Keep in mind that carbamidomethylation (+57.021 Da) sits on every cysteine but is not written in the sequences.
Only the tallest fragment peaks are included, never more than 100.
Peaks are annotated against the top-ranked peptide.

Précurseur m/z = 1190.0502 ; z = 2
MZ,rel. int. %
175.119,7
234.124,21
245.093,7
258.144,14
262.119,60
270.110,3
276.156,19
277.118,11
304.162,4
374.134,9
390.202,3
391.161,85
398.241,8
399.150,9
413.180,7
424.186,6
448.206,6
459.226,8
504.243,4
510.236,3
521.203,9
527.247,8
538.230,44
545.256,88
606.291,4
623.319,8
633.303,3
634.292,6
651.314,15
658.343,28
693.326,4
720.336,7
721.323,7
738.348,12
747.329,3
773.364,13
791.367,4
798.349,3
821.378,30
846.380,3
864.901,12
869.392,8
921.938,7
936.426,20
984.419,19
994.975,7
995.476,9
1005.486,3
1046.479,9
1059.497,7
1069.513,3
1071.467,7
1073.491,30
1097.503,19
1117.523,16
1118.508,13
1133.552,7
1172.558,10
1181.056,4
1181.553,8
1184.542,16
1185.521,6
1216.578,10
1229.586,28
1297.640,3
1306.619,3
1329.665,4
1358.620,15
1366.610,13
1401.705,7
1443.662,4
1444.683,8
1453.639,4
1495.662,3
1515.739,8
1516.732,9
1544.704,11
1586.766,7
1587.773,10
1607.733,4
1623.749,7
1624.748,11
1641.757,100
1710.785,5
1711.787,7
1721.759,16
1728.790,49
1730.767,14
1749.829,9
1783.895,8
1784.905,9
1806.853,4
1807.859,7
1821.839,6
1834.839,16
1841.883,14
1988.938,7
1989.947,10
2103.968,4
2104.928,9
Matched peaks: 276.16 y2 +EK | 448.21 y4 +GD | 545.26 y5 +P | 658.34 y6 +L | 773.36 y7 +D | 936.43 y8 +Y | 1073.49 y9 +H | 1172.56 y10 +V | 1229.59 y11 +G | 1358.62 y12 +E | 1544.70 y13 +W | 1641.76 y14 +P | 821.38 y14++ | 1728.79 y15 +S | 864.90 y15++ | 1841.88 y16 +L | 1059.50 y18++ +EF | 262.12 b2 +NF | 391.16 b3 +E | 538.23 b4 +F | 651.31 b5 +L | 738.35 b6 +S | 1306.62 b11 | 1443.66 b12 +H | 1721.76 b14 +YD | 1834.84 b15 +L | 1988.94 b17 +PG | 994.98 b17++ | 2103.97 b18 +D | 258.14 y2-H2O | 527.25 y5-H2O | 606.29 y11-H2O++ | 1623.75 y14-H2O | 1624.75 y14-NH3 | 1710.79 y15-H2O | 1711.79 y15-NH3 | 245.09 b2-NH3 | 374.13 b3-NH3 | 521.20 b4-NH3 | 633.30 b5-H2O | 634.29 b5-NH3 | 720.34 b6-H2O | 721.32 b6-NH3 | 234.12 a2 | 510.24 a4 | 623.32 a5 | 1806.85 a15 | 1181.06 parent-H2O++ | 1181.55 parent-NH3++ | 270.11 internal PGD | 277.12 internal FE | 390.20 internal EFL | 399.15 internal PGDE | 413.18 internal PWE | 424.19 internal FEF | 995.48 b17++ M+1 | 1807.86 a15 M+1 | 1989.95 b17 M+1
Interpretation: NFEFLSPWEGVHYDLPGDEK
Match confidence: near certain, 99%
Formula: C111H151N25O34
Cleavages seen: 17 of 19
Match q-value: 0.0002
Source protein: NADH-quinone oxidoreductase subunit C (nuoC, A0A3G8M2V6)
Order not shown by the fragments: N1-F2, E19-K20

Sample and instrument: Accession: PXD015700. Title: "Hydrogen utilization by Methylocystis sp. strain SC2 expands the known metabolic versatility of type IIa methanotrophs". The analysed material came from Methylocystis hydrogenophila. Sample details: strain: SC2; material: cells. Digestion of the proteins employed trypsin. MS instrument: Q Exactive.